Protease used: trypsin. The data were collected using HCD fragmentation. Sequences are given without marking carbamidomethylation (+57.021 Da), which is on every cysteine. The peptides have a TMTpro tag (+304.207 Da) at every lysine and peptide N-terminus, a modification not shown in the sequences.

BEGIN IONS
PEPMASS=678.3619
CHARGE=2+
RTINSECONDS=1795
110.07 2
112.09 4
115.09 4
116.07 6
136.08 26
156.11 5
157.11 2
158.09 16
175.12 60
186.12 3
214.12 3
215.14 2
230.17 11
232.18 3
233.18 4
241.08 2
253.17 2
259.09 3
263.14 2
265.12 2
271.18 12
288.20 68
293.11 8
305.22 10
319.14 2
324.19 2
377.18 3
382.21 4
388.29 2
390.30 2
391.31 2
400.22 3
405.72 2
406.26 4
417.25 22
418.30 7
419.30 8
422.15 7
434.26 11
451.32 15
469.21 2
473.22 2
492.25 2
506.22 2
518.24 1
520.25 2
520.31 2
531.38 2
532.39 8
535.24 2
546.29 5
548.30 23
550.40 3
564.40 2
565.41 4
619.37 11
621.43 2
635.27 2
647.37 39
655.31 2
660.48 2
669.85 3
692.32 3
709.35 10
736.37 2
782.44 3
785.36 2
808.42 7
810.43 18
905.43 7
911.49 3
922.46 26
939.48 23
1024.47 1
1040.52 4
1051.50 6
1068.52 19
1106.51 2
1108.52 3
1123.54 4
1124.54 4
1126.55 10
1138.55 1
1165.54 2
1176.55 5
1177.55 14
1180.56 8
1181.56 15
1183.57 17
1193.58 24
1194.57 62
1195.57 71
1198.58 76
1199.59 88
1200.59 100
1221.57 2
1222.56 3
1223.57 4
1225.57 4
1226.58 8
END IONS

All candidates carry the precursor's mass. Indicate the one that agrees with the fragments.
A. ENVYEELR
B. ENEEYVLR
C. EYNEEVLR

A: ENVYEELR. A count of matched b and y ions gives 13 for A, 7 for B and 5 for C.

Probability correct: 0.99
Explained peaks: 175.12 y1 | 288.20 y2 | 417.25 y3 | 546.29 y4 | 709.35 y5 | 808.42 y6 | 922.46 y7 | 434.26 b1 | 548.30 b2 | 647.37 b3 | 810.43 b4 | 939.48 b5 | 1068.52 b6 | 157.11 y1-H2O | 158.09 y1-NH3 | 271.18 y2-NH3 | 400.22 y3-NH3 | 692.32 y5-NH3 | 905.43 y7-NH3 | 1051.50 b6-NH3 | 406.26 a1 | 520.31 a2 | 619.37 a3 | 782.44 a4 | 1040.52 a6 | 669.85 parent-NH3^2 | 377.18 internal NVY | 422.15 internal YEE | 506.22 internal NVYE | 535.24 internal YEEL | 112.09 R-NH3 immonium | 136.08 Y immonium | 305.22 cleaved tag